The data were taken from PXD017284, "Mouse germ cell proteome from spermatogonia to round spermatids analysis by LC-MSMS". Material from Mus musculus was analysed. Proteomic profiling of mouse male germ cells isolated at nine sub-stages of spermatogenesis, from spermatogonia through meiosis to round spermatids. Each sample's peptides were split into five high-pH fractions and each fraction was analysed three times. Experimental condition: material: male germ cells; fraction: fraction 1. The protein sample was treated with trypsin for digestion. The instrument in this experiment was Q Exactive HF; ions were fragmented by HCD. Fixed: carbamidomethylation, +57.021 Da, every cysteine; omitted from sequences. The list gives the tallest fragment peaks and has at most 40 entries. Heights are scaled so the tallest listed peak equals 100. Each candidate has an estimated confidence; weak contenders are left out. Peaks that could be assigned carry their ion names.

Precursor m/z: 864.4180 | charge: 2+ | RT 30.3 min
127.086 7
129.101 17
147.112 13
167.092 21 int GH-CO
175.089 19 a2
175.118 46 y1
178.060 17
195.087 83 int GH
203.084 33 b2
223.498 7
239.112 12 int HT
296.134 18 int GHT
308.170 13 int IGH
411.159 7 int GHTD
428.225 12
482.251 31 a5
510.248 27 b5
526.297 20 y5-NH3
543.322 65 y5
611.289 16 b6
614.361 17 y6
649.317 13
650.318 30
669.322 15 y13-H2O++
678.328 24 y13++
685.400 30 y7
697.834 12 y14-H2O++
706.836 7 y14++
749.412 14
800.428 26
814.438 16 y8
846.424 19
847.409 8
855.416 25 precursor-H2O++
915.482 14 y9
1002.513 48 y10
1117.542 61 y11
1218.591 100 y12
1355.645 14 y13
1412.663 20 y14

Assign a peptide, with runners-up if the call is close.
AMIGHTDSTEAAPGTIR [firm]

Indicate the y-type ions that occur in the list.
y1, y5, y6, y7, y8, y9, y10, y11, y12, y13 and y14.

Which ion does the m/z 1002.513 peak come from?
The m/z 1002.513 peak is y10, meaning the last 10 residues (STEAAPGTIR), charge 1+.

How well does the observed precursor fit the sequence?
The mass error is -5.4 ppm, as the calculated m/z is 864.4227.

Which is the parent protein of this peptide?
Nucleoside diphosphate kinase, mitochondrial (Nme4, Q9WV84), residues 121 to 137.